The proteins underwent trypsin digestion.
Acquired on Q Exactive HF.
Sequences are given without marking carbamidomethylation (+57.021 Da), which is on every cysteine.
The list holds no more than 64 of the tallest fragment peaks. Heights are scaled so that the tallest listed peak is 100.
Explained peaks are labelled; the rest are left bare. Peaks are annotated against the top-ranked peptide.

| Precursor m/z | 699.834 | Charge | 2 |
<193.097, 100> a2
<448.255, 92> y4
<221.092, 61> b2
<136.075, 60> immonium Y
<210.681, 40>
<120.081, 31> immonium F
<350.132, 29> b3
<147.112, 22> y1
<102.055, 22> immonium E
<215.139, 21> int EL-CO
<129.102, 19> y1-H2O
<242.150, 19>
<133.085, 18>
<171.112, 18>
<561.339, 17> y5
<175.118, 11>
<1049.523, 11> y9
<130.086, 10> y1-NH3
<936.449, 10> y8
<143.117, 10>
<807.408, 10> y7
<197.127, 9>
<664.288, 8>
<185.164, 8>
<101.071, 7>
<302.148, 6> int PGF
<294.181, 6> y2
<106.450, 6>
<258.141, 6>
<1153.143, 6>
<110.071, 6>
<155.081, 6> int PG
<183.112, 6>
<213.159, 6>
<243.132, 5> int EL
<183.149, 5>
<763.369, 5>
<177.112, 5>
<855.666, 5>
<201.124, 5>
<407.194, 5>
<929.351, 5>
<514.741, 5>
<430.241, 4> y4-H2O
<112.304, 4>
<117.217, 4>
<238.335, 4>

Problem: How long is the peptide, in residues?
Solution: It has 12 residues.

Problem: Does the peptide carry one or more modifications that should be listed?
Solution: None to report.

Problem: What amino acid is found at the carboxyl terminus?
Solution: Lysine (K)

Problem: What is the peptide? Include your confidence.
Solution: GYELEMDLPGFK
Certainty: 99%
Alternatives: none found

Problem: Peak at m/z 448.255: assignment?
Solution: At m/z 448.255: y4, corresponding to the last 4 residues (PGFK), charge 1+.

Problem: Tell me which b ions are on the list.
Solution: b2 and b3.

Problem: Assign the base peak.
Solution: The ion observed at m/z 193.097 is a2. It represents the first 2 residues (GY), charge 1+, minus CO.

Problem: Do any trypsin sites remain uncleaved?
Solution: The peptide contains none.